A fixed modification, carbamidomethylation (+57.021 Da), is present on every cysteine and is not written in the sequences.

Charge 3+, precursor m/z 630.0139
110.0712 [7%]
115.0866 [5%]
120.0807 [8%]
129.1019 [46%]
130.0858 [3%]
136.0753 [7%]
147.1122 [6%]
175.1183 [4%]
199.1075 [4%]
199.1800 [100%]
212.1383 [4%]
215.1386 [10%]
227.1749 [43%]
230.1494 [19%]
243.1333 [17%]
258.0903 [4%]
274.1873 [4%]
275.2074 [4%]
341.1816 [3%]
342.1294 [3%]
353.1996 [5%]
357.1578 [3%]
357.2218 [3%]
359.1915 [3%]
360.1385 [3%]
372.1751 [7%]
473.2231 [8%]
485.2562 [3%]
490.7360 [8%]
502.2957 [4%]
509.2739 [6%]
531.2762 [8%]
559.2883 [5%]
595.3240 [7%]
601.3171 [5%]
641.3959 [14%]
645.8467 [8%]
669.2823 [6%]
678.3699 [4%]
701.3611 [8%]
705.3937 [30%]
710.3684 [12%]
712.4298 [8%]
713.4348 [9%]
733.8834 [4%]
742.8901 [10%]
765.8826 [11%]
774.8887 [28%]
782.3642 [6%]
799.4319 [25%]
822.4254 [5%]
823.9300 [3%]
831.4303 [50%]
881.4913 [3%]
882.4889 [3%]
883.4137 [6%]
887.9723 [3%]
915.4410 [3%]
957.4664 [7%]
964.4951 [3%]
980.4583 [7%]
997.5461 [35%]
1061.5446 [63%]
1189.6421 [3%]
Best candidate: LIIEETKPCVPVSM[+15.9949]KK
Probability: 0.99
Mods: oxidation on M14
Intensity explained: 84%
Backbone bonds with an ion: 12 of 15
From protein: Ankyrin-3 (ANK3, Q12955)
Protein positions: 4313-4328
Neutral mass: 1887.020 Da
Residues whose order the peaks leave open: C9-V10, P11-V12, S13-M14
Peaks accounted for:
110.0712 [7%] = unknown
115.0866 [5%] = unknown
120.0807 [8%] = unknown
129.1019 [46%] = y(1)-H2O
130.0858 [3%] = y(1)-NH3
136.0753 [7%] = unknown
147.1122 [6%] = y(1)
175.1183 [4%] = unknown
199.1075 [4%] = unknown
199.1800 [100%] = a(2)
212.1383 [4%] = internal TK-H2O
215.1386 [10%] = internal IE-CO
227.1749 [43%] = b(2)
230.1494 [19%] = internal TK
243.1333 [17%] = internal IE
258.0903 [4%] = internal PC
274.1873 [4%] = unknown
275.2074 [4%] = y(2)
341.1816 [3%] = internal ETK-H2O
342.1294 [3%] = internal EET-H2O
353.1996 [5%] = y(6)^2
357.1578 [3%] = internal PCV
357.2218 [3%] = unknown
359.1915 [3%] = internal ETK
360.1385 [3%] = internal EET
372.1751 [7%] = internal IEE
473.2231 [8%] = internal IEET
485.2562 [3%] = internal IIEE
490.7360 [8%] = unknown
502.2957 [4%] = unknown
509.2739 [6%] = y(4)
531.2762 [8%] = y(9)^2
559.2883 [5%] = internal PVSM[+15.9949]K
595.3240 [7%] = y(10)^2
601.3171 [5%] = unknown
641.3959 [14%] = y(6)-CH4SO
645.8467 [8%] = y(11)^2
669.2823 [6%] = unknown
678.3699 [4%] = y(12)-CH4SO^2
701.3611 [8%] = y(12)-H2O^2
705.3937 [30%] = y(6)
710.3684 [12%] = y(12)^2
712.4298 [8%] = unknown
713.4348 [9%] = unknown
733.8834 [4%] = unknown
742.8901 [10%] = y(13)-CH4SO^2
765.8826 [11%] = y(13)-H2O^2
774.8887 [28%] = y(13)^2
782.3642 [6%] = unknown
799.4319 [25%] = y(14)-CH4SO^2
822.4254 [5%] = y(14)-H2O^2
823.9300 [3%] = unknown
831.4303 [50%] = y(14)^2
881.4913 [3%] = unknown
882.4889 [3%] = unknown
883.4137 [6%] = unknown
887.9723 [3%] = y(15)^2
915.4410 [3%] = unknown
957.4664 [7%] = unknown
964.4951 [3%] = y(8)
980.4583 [7%] = unknown
997.5461 [35%] = y(9)-CH4SO
1061.5446 [63%] = y(9)
1189.6421 [3%] = y(10)

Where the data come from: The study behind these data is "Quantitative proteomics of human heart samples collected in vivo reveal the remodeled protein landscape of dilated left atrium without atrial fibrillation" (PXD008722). Sample source (organism): Homo sapiens. Sample conditions: material: right atrium biopsy; clinical group: mitral valve regurgitation; fraction: 11. The proteins had been digested by trypsin. Spectra were recorded on Q Exactive using HCD fragmentation.